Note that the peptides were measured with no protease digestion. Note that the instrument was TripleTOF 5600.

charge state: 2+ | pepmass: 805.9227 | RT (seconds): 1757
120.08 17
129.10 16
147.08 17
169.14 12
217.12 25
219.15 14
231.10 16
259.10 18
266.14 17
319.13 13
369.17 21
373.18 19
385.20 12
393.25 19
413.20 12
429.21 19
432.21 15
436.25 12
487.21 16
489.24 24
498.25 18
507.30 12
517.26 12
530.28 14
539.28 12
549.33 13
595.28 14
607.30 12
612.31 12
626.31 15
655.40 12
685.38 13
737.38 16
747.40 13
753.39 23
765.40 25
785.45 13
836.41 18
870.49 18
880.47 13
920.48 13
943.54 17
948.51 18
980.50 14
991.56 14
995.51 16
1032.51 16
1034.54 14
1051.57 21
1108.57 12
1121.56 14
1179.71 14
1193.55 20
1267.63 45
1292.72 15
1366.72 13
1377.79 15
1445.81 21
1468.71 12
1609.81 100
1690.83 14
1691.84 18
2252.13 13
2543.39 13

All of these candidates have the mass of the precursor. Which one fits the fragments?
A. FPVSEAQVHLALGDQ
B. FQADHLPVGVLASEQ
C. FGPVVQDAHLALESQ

Pick A, FPVSEAQVHLALGDQ. Per candidate, the matched b and y ions number 12 for A, 1 for B and 1 for C.

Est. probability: 0.90
Matched peaks: 120.08: imm. F; 147.08: y1; 319.13: y3; 413.20: b4-H2O; 432.21: y4; 489.24: b9-H2O 2+; 498.25: b9 2+; 612.31: internal PVSEAQ; 753.39: y7; 980.50: y9; 995.51: b9; 1034.54: y10-NH3; 1051.57: y10; 1108.57: b10; 1267.63: y12; 1292.72: b12; 1366.72: y13; 1445.81: y14-H2O